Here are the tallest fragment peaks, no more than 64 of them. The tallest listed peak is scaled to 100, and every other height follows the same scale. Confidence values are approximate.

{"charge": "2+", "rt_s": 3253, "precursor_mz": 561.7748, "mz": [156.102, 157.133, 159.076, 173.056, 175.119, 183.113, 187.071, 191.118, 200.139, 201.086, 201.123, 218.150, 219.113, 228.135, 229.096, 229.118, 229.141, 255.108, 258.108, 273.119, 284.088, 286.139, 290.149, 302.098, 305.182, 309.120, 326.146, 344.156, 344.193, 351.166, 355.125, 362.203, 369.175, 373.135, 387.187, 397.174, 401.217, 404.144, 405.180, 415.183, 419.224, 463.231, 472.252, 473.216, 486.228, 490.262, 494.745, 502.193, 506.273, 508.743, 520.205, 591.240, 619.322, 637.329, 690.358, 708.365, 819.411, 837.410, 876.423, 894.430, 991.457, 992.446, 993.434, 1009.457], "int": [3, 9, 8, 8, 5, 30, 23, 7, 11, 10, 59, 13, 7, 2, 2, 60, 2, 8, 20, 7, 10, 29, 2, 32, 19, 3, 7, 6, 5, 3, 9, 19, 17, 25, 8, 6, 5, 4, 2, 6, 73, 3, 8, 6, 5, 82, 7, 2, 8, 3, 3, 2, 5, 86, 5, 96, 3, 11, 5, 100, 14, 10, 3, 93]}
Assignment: IDGEAFAGGSAK
Reliability: almost certain
Mods: none
Formula: C48H75N13O18
Mass error: -0.2 ppm
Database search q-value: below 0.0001
Source protein: Trigger factor (tig, Q9I2U2)
Protein's organism: Pseudomonas aeruginosa
Order taken from the database: A11-K12
Explained peaks: 218.150 y2, 305.182 y3, 362.203 y4, 419.224 y5, 490.262 y6, 637.329 y7, 708.365 y8, 837.410 y9, 894.430 y10, 1009.457 y11, 229.118 b2, 286.139 b3, 415.183 b4, 200.139 y2-H2O, 344.193 y4-H2O, 401.217 y5-H2O, 472.252 y6-H2O, 619.322 y7-H2O, 690.358 y8-H2O, 876.423 y10-H2O, 397.174 b4-H2O, 201.123 a2, 387.187 a4, 159.076 int. SA, 173.056 int. DG, 187.071 int. GE, 191.118 int. AF-CO, 201.086 int. EA, 219.113 int. AF, 258.108 int. GEA, 273.119 int. AGGS, 284.088 int. DGE-H2O, 290.149 int. AFA, 302.098 int. DGE, 373.135 int. DGEA

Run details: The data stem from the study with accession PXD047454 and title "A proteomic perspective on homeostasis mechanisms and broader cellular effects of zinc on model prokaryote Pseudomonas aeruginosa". The origin of the sample is Pseudomonas aeruginosa PAO1. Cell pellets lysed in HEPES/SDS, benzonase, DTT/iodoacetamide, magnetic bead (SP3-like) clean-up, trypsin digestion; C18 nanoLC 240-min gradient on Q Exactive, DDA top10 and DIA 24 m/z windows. Sample conditions: material: cells; medium: M9 minimal medium; time: 16 h (mid-log phase). Proteins were digested with trypsin. Which instrument? Q Exactive.